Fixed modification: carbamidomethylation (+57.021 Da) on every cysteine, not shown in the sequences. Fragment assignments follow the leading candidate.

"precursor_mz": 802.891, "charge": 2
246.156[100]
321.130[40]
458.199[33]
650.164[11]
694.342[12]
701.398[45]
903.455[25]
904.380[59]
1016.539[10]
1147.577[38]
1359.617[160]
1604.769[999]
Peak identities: {"246.156": "y2 +AR", "701.398": "y6", "903.455": "y8 +SD", "1016.539": "y9 +I", "1147.577": "y10 +M", "458.199": "b4", "904.380": "b8", "1359.617": "b12", "1604.769": "precursor"}
Leading candidate: ARDDMISDLLNDAR (0.90)
Molecular formula: C64H109N21O25S; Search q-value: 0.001; Measured neutral mass: 1603.767 Da

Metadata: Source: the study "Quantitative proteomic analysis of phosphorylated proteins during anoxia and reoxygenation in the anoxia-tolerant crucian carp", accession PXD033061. Biological source: Carassius carassius. Experimental condition: material: brain; extract: phosphopeptides (TiO2 enrichment). Enzymatic digestion was performed using trypsin. The mass spectrometer used for acquisition was Q Exactive.